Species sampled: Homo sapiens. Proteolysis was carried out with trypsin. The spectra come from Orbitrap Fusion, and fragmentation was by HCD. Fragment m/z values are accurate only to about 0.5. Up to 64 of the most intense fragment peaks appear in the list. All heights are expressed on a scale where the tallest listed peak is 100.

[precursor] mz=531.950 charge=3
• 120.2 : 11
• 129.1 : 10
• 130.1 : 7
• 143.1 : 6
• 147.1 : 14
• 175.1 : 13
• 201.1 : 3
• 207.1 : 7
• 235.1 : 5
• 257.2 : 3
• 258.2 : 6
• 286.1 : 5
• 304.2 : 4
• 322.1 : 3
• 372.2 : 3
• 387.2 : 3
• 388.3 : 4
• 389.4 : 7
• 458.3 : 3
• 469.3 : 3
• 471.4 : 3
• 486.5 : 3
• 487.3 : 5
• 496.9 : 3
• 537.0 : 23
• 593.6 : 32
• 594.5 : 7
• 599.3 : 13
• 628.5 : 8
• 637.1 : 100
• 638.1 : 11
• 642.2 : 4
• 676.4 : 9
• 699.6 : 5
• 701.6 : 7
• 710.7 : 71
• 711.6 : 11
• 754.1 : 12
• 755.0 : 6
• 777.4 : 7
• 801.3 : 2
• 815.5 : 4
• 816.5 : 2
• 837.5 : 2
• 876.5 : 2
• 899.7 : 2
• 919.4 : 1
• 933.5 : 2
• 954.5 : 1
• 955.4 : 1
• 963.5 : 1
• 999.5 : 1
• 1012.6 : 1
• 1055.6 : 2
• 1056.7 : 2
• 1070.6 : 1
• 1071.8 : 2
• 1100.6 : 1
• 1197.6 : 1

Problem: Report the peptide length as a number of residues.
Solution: 14 residues in total.

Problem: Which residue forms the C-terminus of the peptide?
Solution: It is arginine (R).

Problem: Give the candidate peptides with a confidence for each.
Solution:
1. SSFSITREAQVNVR (0.99)

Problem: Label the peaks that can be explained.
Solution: y11^2+ = 637.1, y12^2+ or b13^2+ = 710.7, y10^2+ = 593.6, y9^2+ = 537.0, a2 = 147.1, y1 or b2 = 175.1, y13^2+ = 754.1, imm(F) = 120.2, y4 = 487.3, y3 = 388.3, b3-H2O = 304.2, y7 = 815.5, y8^2+ = 486.5, y2-NH3 = 257.2, b3 = 322.1, y4-H2O = 469.3, y7 iso1 = 816.5

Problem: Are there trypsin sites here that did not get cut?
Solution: missed=1; after R7.

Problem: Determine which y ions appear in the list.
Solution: y3, y4, y7, y8, y9, y10, y11 and y13.

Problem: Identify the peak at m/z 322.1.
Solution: Peak m/z 322.1 -> b3: the first 3 residues (SSF), charge 1+.